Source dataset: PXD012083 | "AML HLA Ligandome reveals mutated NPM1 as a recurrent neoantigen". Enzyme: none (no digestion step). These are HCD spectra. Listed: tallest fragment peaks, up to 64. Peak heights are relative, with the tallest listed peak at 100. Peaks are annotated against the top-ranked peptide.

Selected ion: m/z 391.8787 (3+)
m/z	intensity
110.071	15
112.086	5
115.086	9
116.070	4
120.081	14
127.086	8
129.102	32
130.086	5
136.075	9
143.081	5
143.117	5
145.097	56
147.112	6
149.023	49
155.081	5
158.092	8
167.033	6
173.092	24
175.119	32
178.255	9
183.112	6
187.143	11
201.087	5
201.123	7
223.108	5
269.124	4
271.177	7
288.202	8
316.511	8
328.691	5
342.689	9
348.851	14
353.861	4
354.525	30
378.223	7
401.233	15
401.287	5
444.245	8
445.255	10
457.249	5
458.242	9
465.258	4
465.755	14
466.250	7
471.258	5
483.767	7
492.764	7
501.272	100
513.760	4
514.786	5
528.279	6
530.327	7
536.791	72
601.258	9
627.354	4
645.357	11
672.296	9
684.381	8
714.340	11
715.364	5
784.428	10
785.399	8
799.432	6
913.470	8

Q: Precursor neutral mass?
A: The calculation (m/z − 1.00728) × 3 returns 1172.614 Da.

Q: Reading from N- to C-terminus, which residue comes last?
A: Arginine, written R.

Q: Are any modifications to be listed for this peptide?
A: No.

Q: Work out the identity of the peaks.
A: 175.119 = y1 +R, 288.202 = y2 +L, 401.287 = y3 +I, 530.327 = y4 +E, 645.357 = y5 +D, 401.233 = y6(2+) +R, 465.755 = y7(2+) +E, 501.272 = y8(2+) +A, 536.791 = y9(2+) +A, 173.092 = b2 +TA, 158.092 = y1-NH3, 271.177 = y2-NH3, 784.428 = y6-NH3, 913.470 = y7-NH3, 492.764 = y8-NH3(2+), 528.279 = y9-NH3(2+), 155.081 = b2-H2O, 145.097 = a2, 115.086 = int. AA-CO, 143.081 = int. AA, 201.087 = int. AE, 112.086 = immonium R-NH3

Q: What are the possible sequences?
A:
- TAAERDEILR (99%)

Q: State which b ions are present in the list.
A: b2.